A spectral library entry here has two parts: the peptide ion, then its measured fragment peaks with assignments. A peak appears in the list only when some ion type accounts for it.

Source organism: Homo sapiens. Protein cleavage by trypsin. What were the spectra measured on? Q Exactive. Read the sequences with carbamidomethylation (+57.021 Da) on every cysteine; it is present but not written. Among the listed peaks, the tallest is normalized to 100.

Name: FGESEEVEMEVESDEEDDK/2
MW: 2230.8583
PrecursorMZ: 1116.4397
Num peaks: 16
120.081 26 F immonium
147.112 17 y1
187.071 17 int GE
205.097 28 b2
217.081 25 int ES
262.137 22 y2
328.114 18 int ESE-18
334.137 25 b3
346.125 17 int ESE
403.160 21 b4-18
635.255 28 y5
750.272 18 y6
837.313 100 y7
966.350 78 y8
1194.454 29 y10
1325.511 38 y11
Confidence in the match: near certain

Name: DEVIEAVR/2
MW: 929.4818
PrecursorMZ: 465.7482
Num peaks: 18
143.117 2 int AV-28
158.092 2 y1-17
171.113 3 int AV
175.118 27 y1
217.082 64 a2
229.118 2 int EV
243.133 4 int IE
245.076 89 b2
257.160 4 y2-17
274.187 3 y2
314.171 7 int IEA
328.196 3 y3-17
344.145 8 b3
345.224 31 y3
456.254 9 y4-18
474.267 55 y4
587.350 100 y5
686.417 67 y6
Confidence in the match: near certain

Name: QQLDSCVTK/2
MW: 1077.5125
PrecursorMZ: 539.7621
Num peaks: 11
130.085 50 y1-17
147.113 100 y1
240.097 57 b2-17
248.160 39 y2
467.225 10 b4-18
507.256 11 y4
530.759 76 prec-18^2+
594.292 41 y5
691.303 30 y6-18
709.317 61 y6
822.404 37 y7
Confidence in the match: near certain